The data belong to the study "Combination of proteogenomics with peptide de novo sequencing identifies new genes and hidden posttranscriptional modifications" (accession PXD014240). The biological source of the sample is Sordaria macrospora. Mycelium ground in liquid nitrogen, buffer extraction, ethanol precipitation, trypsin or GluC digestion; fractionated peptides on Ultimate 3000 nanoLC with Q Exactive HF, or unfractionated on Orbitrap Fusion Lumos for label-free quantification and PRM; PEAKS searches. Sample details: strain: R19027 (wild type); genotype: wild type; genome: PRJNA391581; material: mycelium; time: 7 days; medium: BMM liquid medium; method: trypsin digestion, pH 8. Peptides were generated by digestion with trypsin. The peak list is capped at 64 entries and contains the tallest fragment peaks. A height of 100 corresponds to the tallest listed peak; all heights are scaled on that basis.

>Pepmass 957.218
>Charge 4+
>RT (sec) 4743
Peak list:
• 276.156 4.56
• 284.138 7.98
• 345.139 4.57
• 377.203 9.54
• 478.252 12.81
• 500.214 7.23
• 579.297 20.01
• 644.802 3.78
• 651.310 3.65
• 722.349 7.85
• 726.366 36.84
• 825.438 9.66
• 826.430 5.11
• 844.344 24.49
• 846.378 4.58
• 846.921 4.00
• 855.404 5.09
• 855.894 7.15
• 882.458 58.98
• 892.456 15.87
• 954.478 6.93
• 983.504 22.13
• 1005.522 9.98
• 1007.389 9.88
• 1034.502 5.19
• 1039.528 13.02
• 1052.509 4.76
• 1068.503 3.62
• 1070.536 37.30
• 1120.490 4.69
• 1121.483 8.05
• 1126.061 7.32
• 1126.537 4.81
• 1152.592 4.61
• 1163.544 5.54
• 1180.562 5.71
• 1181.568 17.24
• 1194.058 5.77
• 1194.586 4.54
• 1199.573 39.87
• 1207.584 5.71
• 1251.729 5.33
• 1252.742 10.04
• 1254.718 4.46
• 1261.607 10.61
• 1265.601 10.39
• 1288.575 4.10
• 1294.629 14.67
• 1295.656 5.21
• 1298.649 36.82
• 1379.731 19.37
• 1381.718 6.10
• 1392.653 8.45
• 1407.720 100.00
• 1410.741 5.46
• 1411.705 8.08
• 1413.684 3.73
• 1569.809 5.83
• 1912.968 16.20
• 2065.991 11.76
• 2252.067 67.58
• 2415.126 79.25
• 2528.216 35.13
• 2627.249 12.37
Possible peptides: no reliable match